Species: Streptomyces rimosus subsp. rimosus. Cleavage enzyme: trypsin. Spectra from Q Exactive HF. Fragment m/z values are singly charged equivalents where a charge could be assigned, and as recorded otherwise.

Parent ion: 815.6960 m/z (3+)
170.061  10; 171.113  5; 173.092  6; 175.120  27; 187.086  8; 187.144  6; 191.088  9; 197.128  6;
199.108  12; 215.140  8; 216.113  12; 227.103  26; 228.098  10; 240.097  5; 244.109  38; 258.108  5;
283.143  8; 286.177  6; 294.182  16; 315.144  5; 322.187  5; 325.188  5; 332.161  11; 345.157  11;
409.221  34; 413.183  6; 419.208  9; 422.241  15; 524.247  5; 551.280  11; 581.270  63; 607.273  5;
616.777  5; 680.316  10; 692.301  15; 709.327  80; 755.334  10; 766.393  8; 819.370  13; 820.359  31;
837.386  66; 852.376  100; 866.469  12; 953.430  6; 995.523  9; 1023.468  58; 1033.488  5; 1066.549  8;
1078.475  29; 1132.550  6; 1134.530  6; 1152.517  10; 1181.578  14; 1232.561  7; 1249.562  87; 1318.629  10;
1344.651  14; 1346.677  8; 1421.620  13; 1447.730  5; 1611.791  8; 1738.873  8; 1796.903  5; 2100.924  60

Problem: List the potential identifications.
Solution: GWTPPVQEEGDPEWQQGDSFR
Probability: 0.99

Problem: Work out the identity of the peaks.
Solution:
ion	m/z
internal-TP-CO	171.113
y1	175.120
internal-PV	197.128
internal-TP	199.108
a2	216.113
internal-PE	227.103
internal-QE-H2O	240.097
b2	244.109
internal-QE	258.108
internal-PPV	294.182
internal-WQ	315.144
y2	322.187
internal-PVQ	325.188
b3	345.157
y3	409.221
internal-PEW	413.183
internal-PPVQ	422.241
y4	524.247
y5	581.270
y10-NH3++	616.777
y6-NH3	692.301
y6	709.327
b7	766.393
y7-H2O	819.370
y7-NH3	820.359
y7	837.386
y8	1023.468
y9	1152.517
y10	1249.562
y12	1421.620
y18	2100.924

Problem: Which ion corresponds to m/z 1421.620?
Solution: m/z 1421.620: y12, the last 12 residues (GDPEWQQGDSFR), charge 1+.